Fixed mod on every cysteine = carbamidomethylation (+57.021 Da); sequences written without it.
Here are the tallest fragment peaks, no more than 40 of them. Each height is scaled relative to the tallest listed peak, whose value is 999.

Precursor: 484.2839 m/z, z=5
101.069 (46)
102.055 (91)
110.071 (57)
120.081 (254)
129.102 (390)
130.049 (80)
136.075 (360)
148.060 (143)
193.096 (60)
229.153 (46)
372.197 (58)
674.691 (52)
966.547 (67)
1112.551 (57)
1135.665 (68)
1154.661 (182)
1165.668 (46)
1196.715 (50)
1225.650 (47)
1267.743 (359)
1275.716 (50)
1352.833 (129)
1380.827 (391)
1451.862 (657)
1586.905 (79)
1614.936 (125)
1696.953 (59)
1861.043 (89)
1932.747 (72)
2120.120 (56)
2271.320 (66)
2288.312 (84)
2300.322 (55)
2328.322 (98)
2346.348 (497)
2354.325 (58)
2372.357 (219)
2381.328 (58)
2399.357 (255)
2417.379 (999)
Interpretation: AGIKKKGERADLIAYLKKATNE [90%]
Mods: none; Precursor mass error: +1.2 ppm; Bonds covered: 7 of 21; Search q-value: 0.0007; Protein: Cytochrome c, somatic (Cycs, P62897); Position in protein: 84-105; Organism: Mus musculus; Neutral mass: 2416.383 Da; Order not shown by the fragments: G2-D11, L16-N21
Labelled peaks: 2417.379 = precursor, 1451.862 = b14, 2346.348 = y21, 1380.827 = b13, 136.075 = imm. Y, 1267.743 = b12, 1154.661 = b11, 148.060 = y1, 1352.833 = a13, 1614.936 = b15, 2328.322 = y21-H2O, 102.055 = imm. E, 130.049 = y1-H2O, 1135.665 = b21++, 2271.320 = y20-H2O, 101.069 = a2

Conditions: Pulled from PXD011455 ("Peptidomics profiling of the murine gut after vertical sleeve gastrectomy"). The sample was prepared from Mus musculus. Sample details: extract: 80% acetonitrile supernatant, HLB solid phase extraction, reduced and alkylated peptides. The samples were not digested with a protease. Note that the instrument was Q Exactive.